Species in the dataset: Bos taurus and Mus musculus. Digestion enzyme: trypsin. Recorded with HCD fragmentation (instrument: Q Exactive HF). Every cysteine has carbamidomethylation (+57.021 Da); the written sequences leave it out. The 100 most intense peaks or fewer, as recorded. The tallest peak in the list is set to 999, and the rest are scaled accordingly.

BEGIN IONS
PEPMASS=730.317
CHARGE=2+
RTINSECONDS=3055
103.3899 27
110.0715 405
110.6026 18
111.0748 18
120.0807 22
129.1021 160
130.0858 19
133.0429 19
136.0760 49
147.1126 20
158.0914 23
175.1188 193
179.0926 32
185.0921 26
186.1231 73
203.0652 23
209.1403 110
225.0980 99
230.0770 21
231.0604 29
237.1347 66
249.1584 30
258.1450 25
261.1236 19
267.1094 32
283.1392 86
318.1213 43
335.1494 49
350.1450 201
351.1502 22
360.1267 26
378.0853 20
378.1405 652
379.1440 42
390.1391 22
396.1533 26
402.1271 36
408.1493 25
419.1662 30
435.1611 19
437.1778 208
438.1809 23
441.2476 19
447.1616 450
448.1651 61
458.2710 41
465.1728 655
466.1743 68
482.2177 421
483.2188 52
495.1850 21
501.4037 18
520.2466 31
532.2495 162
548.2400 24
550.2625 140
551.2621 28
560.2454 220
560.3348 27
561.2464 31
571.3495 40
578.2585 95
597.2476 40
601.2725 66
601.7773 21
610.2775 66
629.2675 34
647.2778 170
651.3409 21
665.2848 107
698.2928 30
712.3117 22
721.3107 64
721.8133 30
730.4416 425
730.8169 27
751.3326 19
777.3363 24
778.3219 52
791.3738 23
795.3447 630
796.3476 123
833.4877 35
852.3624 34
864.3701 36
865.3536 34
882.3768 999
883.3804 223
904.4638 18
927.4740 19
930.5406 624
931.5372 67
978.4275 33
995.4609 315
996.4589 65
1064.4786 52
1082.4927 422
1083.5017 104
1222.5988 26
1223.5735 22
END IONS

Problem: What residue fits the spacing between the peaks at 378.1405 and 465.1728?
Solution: The peaks are 87.0323 apart, matching serine (S) with residue mass 87.0320.

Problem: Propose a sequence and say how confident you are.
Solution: [Gln->pyro-Glu]-QEHSISPTDFCR - 99%

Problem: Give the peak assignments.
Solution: H immonium (110.07), H immonium 13C (111.07), F immonium (120.08), C(cam) immonium (133.04), y(1)-17 (158.09), y(1) (175.12), internal SP (185.09), internal HS (225.10), internal EH (267.11), y(2)-17 (318.12), y(2) (335.15), a(3) (350.15), a(3) 13C (351.15), b(3)-18 (360.13), b(3) (378.14), b(3) 13C (379.14), a(4) (437.18), a(4) 13C (438.18), b(4)-18 (447.16), b(4)-18 13C (448.17), b(4) (465.17), b(4) 13C (466.17), y(3) (482.22), y(3) 13C (483.22), a(5) (550.26), a(5) 13C (551.26), b(5)-18 (560.25), b(5)-18 13C (561.25), b(5) (578.26), y(4) (597.25), y(10)-18(2+) (601.27), y(10)-18(2+) 13C (601.78), y(10)(2+) (610.28), b(6)-18 (647.28), b(6) (665.28), y(5) (698.29), precursor-18(2+) (721.31), precursor-18(2+) 13C (721.81), y(6)-18 (777.34), y(6)-17 (778.32), y(6) (795.34), y(6) 13C (796.35), y(7)-18 (864.37), y(7)-17 (865.35), y(7) (882.38), y(7) 13C (883.38), y(8) (995.46), y(8) 13C (996.46), y(9)-18 (1064.48), y(9) (1082.49), y(9) 13C (1083.50)
Looks chimeric with: DDNGKPYVLPSVR (2+, m/z 730.38): b(2) (231.06), b(4) (402.13), y(4) (458.27), y(7) (833.49), y(8) (930.54)